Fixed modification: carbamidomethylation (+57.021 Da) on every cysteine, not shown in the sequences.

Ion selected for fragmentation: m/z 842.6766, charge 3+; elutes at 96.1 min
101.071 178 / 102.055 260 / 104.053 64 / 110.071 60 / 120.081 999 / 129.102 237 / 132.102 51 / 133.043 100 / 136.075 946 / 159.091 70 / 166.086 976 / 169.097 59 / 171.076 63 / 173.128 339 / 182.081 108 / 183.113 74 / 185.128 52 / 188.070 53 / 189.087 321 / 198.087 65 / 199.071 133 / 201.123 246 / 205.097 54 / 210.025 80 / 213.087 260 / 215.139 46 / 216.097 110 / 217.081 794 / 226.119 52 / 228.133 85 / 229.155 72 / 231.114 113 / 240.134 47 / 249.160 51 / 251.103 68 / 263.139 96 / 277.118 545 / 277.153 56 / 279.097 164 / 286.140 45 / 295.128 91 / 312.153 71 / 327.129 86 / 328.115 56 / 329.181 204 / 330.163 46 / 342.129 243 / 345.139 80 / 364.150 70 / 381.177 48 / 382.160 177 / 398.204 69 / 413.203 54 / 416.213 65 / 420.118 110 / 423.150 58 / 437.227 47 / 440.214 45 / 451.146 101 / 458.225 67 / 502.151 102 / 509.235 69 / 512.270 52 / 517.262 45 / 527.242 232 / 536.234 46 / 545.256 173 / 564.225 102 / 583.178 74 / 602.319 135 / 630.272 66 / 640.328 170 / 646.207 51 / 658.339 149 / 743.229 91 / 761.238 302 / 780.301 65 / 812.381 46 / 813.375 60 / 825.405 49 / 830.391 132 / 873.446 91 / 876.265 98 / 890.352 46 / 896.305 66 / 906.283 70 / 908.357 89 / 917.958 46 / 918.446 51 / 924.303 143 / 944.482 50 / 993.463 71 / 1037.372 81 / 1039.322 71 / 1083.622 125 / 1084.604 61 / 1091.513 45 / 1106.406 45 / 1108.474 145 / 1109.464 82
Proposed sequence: TVQSELGDYDPDECGSDYISEF
Conf.: very high
Also possible: none in contention
Mods: only the fixed ones; Chemical formula: C107H152N24O45S; Monoisotopic mass: 2525.0064 Da; Precursor mass error: +0.6 ppm; Bonds covered: 10 of 21; Protein's organism: Homo sapiens; Neutral mass: 2525.008 Da; Order not fixed by the main ion series: T1-V2, G7-D8, Y9-D10, P11-I19
Fragment ions: 101.07 = Imm-Q, 102.06 = Imm-E, 120.08 = Imm-F, 133.04 = Imm-C(cam), 136.08 = Imm-Y, 166.09 = y(1), 173.13 = a(2), 183.11 = b(2)-H2O, 189.09 = internal-SE-CO, 198.09 = internal-QS-H2O, 199.07 = internal-SE-H2O, 201.12 = b(2), 213.09 = internal-DP, 216.10 = internal-QS, 217.08 = internal-SE, 228.13 = internal-VQ, 249.16 = internal-YI-CO, 251.10 = internal-DY-CO, 277.12 = y(2)-H2O, 277.15 = internal-YI, 279.10 = internal-DY, 286.14 = internal-LGD, 295.13 = y(2), 312.15 = b(3)-NH3, 327.13 = internal-QSE-H2O, 328.12 = internal-DPD, 329.18 = b(3), 330.16 = internal-SEL, 342.13 = internal-PDE, 345.14 = internal-QSE, 364.15 = y(3)-H2O, 382.16 = y(3), 398.20 = b(4)-H2O, 416.21 = b(4), 420.12 = internal-CGSD, 423.15 = internal-GSDY, 451.15 = internal-GDYD, 458.23 = internal-QSEL, 517.26 = a(5), 527.24 = b(5)-H2O, 545.26 = b(5), 640.33 = b(6)-H2O, 658.34 = b(6), 812.38 = b(8)-H2O, 830.39 = b(8), 1108.47 = b(10)

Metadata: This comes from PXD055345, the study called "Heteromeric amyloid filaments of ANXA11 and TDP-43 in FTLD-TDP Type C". Sample from Homo sapiens. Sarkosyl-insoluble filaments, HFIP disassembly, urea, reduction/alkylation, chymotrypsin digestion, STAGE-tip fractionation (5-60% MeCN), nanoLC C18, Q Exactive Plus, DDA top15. Sample details: material: prefrontal cortex, sarkosyl-insoluble filament extract; clinical group: FTLD-TDP type C; extract: sarkosyl-insoluble, chymotrypsin digest; fraction: 1. Proteins were proteolysed with chymotrypsin. Precursors were fragmented using HCD; instrument: Q Exactive Plus.